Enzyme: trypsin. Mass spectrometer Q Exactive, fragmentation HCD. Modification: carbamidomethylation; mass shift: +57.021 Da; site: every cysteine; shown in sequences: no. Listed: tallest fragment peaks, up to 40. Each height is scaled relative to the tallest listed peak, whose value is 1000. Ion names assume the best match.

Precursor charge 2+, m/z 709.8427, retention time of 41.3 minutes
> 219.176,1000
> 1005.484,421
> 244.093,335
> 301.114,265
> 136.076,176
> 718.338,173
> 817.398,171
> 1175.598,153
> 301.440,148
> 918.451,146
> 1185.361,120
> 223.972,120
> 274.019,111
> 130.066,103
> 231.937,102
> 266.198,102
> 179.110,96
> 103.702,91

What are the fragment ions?
y6 (718.338) | y7 (817.398) | y8 (918.451) | y9 (1005.484) | y11 (1175.598) | b2 (244.093) | b3 (301.114)

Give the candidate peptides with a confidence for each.
NEGLSTVDELEGR - secure

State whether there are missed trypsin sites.
Missed sites: 0.

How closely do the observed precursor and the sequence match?
Theory gives m/z 709.8415; the error is then +1.7 ppm.

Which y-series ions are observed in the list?
y6, y7, y8, y9 and y11.

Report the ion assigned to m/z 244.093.
The peak at m/z 244.093 comes from b2, that is, the first 2 residues (NE), charge 1+.